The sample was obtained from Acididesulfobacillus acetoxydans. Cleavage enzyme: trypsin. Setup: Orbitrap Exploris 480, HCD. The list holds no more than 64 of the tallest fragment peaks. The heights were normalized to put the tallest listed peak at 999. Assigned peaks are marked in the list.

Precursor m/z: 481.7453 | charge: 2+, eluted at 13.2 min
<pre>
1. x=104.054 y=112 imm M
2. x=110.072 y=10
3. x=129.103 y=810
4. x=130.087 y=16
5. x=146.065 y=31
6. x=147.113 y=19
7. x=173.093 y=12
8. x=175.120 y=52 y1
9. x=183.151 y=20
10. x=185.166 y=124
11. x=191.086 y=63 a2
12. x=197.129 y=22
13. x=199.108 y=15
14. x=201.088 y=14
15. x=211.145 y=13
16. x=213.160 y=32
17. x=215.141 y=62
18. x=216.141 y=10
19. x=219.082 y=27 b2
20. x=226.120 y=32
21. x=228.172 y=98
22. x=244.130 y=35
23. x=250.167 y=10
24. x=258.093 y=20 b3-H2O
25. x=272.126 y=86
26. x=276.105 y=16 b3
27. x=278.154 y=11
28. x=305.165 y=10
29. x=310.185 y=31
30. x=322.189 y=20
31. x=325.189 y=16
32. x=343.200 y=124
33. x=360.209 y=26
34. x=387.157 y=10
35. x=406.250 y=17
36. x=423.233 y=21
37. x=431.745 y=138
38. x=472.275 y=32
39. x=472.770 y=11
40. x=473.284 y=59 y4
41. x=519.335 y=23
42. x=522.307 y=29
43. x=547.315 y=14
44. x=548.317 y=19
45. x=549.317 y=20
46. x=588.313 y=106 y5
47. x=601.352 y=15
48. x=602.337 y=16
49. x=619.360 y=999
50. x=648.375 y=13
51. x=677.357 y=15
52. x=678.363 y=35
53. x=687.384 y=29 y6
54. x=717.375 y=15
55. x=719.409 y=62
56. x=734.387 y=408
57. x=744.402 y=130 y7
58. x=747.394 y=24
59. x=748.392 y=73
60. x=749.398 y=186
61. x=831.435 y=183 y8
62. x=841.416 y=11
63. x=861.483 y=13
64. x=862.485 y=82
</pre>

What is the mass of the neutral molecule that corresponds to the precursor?
Applying (m/z − 1.00728) × 2 yields 961.476 Da.

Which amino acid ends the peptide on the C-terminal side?
Arginine, symbol R.

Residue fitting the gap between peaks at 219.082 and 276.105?
The match is glycine (G): gap 57.023, residue mass 57.021.

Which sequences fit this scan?
MSGVDLQGR [confident]

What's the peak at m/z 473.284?
mz=473.284; ion=y4; description=the last 4 residues (LQGR), charge 1+

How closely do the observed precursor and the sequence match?
The expected m/z is 481.7398, making the error +11.3 ppm.

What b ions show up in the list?
b2 and b3.